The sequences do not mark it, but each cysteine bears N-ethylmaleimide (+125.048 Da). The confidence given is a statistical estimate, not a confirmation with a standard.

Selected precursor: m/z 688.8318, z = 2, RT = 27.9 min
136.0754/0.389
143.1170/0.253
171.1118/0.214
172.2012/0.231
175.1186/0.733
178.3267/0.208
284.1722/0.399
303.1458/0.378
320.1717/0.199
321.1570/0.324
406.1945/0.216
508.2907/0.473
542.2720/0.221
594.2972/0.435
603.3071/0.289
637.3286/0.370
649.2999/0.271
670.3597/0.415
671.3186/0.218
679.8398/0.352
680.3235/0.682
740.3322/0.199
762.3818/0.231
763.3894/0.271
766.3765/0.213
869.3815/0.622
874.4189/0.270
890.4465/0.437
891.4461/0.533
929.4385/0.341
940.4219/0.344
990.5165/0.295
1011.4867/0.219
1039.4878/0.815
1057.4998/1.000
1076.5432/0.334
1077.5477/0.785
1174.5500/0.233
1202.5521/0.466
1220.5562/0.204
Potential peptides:
1) YRQYEEAVYR (0.99)
Formula: C62H89N17O19
Error: -2.2 ppm
Cleavages seen: 8 of 9
Stretches of unproven order: Y1-R2
Annotated peaks: {"y8": 1057.4998, "b8": 1039.4878, "y1": 175.1186, "p-NH3^2": 680.3235, "b6": 869.3815, "y4": 508.2907, "b9": 1202.5521, "imm(Y)": 136.0754, "b2-NH3": 303.1458, "y5": 637.3286, "b7": 940.4219, "y7": 929.4385, "y2-NH3": 321.1570, "internal AV-CO": 143.1170, "a9": 1174.5500, "a8": 1011.4867, "internal AV": 171.1118, "y6": 766.3765, "b5": 740.3322, "b2": 320.1717}

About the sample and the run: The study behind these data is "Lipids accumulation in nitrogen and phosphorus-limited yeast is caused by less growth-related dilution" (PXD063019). Organisms in this study: Yarrowia lipolytica and Rhodotorula toruloides. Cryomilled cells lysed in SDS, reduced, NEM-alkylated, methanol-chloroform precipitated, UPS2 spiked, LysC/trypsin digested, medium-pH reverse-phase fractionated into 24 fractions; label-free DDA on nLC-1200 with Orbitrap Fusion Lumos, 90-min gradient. Recorded for this sample: strain: IFO0880; material: cells; method: label-free data-dependent acquisition, Orbitrap Fusion Lumos. Protease for the digest: trypsin. Fragmentation mode: HCD.